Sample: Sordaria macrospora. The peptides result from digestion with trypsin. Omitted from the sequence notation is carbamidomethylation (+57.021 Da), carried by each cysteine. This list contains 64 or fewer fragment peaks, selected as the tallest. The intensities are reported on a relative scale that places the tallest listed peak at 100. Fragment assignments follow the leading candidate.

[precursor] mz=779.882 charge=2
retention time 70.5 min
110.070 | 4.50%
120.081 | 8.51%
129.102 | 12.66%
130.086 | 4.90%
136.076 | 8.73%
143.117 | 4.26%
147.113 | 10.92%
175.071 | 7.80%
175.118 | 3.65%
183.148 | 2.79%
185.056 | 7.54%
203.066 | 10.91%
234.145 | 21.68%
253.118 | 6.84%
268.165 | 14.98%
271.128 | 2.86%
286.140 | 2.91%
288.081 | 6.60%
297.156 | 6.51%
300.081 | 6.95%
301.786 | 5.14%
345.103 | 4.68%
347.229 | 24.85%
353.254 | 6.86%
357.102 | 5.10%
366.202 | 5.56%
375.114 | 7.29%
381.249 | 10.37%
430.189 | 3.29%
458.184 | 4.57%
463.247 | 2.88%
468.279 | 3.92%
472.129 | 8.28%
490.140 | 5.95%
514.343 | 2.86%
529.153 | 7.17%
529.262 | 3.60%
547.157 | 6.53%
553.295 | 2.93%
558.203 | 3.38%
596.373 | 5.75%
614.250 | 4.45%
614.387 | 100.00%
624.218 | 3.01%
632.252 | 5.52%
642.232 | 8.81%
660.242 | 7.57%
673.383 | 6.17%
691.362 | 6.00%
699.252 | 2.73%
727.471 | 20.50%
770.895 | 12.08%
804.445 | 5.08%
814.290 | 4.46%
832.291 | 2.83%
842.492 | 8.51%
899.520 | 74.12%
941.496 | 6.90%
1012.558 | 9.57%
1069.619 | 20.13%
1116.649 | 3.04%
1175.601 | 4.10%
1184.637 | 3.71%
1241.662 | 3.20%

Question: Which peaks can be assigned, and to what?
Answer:
147.113  y1
234.145  y2
347.229  y3
614.387  y6
727.471  y7
842.492  y8
899.520  y9
1069.619  y11
1184.637  y12
1241.662  y13
203.066  b2
375.114  b4
490.140  b5
547.157  b6
660.242  b7
832.291  b9
129.102  y1-H2O
130.086  y1-NH3
596.373  y6-H2O
185.056  b2-H2O
300.081  b3-H2O
357.102  b4-H2O
472.129  b5-H2O
529.153  b6-H2O
642.232  b7-H2O
699.252  b8-H2O
814.290  b9-H2O
175.071  a2
632.252  a7
268.165  internal-IPG
286.140  internal-DGL
288.081  internal-N[Deamidated]GD
345.103  internal-N[Deamidated]GDG
381.249  internal-IPGI
468.279  internal-PGIIS

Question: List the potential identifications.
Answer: DSN[Deamidated]GDGLGDIPGIISK
Confidence: high, 99%

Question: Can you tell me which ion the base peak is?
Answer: Identity of m/z 614.387: y6 - the last 6 residues (PGIISK), charge 1+.

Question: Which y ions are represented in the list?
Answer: y1, y2, y3, y6, y7, y8, y9, y11, y12 and y13.

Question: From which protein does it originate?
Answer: Alpha-glucosidase (SMACR_02134, A0A8S8ZR24), residues 25 to 40.

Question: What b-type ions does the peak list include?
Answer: b2, b4, b5, b6, b7 and b9.